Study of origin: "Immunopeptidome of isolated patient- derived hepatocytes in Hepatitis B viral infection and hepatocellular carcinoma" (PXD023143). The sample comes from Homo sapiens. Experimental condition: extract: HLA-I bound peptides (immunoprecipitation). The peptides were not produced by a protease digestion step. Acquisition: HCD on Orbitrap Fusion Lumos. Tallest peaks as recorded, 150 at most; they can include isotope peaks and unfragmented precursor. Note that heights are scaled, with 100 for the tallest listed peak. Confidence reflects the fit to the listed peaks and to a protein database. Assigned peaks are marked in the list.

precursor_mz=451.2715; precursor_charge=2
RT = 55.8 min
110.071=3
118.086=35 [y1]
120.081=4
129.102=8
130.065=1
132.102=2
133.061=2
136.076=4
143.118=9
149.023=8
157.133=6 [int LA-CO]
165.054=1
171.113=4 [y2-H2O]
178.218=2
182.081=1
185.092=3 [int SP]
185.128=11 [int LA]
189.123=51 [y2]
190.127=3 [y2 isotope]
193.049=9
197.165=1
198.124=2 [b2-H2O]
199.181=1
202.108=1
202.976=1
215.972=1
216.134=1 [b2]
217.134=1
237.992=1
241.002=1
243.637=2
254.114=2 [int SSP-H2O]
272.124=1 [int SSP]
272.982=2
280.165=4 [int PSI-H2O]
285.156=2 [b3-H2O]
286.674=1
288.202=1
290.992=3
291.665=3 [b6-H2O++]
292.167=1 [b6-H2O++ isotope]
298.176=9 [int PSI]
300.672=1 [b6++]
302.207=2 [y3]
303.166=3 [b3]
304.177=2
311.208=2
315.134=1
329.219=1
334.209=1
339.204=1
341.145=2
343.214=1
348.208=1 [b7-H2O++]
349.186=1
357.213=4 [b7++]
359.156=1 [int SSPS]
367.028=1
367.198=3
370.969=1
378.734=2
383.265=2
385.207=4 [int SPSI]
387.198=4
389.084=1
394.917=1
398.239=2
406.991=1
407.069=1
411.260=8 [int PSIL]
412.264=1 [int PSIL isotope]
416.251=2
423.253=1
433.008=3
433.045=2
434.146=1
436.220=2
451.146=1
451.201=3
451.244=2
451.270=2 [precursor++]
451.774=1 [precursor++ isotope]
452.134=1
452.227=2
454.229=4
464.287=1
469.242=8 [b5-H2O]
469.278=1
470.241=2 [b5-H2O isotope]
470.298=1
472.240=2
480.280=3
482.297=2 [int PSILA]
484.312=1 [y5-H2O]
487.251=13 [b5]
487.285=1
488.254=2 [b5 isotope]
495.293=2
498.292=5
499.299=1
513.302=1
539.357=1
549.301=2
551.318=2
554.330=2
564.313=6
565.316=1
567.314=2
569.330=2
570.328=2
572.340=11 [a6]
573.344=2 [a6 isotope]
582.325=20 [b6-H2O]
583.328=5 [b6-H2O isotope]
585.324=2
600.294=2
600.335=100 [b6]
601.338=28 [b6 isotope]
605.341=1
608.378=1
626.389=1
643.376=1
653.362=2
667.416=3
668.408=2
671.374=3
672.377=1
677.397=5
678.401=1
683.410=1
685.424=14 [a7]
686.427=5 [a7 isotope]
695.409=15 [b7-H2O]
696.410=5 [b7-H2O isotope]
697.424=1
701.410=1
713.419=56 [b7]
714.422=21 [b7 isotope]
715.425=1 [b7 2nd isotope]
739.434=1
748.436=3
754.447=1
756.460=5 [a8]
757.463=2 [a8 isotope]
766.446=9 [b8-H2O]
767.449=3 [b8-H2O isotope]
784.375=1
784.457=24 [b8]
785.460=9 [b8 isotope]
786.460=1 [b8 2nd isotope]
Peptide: KSSPSILAV
Certainty: 0.99
Calculated mass: 900.5280 Da
Error: +0.5 ppm
Matched intensity: 73%
Bonds covered: 6 of 8
Protein match: Chromodomain-helicase-DNA-binding protein 1 (CHD1, O14646)
Measured neutral mass: 900.528 Da